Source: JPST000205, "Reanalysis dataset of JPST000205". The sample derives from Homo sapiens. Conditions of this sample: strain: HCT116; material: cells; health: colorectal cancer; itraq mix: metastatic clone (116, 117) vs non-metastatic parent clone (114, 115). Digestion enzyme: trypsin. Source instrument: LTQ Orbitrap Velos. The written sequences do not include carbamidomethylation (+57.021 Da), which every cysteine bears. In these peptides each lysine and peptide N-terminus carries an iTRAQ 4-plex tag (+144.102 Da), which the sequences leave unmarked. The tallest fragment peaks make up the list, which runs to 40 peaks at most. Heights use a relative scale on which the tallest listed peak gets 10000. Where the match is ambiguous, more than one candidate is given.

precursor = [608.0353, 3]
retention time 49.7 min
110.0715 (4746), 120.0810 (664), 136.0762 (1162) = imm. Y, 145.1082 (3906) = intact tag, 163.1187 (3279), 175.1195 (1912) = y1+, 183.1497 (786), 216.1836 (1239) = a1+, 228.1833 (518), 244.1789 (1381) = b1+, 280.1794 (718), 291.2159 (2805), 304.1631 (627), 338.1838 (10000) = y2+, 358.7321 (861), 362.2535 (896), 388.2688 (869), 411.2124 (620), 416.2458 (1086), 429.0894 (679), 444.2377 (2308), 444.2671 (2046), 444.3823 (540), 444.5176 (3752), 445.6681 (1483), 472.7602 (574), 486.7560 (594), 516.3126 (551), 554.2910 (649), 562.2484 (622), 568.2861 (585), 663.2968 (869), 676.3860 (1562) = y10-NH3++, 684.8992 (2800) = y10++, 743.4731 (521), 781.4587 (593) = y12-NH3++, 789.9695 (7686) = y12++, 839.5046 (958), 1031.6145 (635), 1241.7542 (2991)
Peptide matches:
  VPIPPRPVKPDYR [0.90]
Elemental formula: C80[13C]6H140N22[15N]2O19; Bonds covered: 4 of 12; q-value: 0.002; From protein: ERBB receptor feedback inhibitor 1 (ERRFI1, Q9UJM3); Species: Homo sapiens; Measured neutral mass: 1821.084 Da